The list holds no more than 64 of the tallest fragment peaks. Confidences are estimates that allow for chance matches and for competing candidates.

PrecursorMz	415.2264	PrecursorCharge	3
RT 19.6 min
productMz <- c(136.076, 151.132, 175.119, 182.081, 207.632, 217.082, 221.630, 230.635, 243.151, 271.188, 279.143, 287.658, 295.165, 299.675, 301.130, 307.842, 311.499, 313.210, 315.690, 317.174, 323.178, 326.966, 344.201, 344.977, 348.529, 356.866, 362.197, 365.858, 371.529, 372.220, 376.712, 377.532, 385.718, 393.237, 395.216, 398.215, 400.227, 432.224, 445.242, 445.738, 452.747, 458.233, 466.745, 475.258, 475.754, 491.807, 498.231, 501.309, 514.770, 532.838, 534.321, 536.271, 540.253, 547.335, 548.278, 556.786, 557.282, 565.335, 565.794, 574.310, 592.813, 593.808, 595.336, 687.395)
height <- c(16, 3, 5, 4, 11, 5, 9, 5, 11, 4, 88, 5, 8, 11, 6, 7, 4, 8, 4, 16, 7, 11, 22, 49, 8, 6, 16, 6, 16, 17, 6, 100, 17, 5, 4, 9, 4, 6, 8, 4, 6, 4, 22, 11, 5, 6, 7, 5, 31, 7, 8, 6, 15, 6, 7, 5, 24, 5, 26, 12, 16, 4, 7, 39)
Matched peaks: immonium Y (136.076); b3(2+) (221.630); b4(2+) (279.143); y2 (295.165); b2 (313.210); y5(2+) (344.201); int(VRH) (393.237); b6-17(2+) (398.215); y3 (432.224); b7-17(2+) (466.745); b7(2+) (475.258); b4-17 (540.253); b8-17(2+) (548.278); b8(2+) (556.786); b4 (557.282); y5 (687.395)
First choice: RREDVRHYL (0.99)
Mods: none | Elemental formula: C53H86N20O15 | Calculated mass: 1242.6582 Da | Share of listed intensity explained: 35% | From protein: Plectin (PLEC, Q15149) | Neutral mass: 1242.657 Da

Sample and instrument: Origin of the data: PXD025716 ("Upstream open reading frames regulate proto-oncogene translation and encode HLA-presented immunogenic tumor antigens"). The specimen is from Homo sapiens. Experimental condition: material: CD34-enriched hematopoietic progenitor cells from mobilized blood; clinical group: benign (no hematological malignancy); extract: HLA class I peptides (W6/32 immunoaffinity); method: nano-LC-MS/MS, Orbitrap Fusion Lumos, CID, positive. Take into account that no protease digestion was applied to these peptides. Fragmentation was done with CID.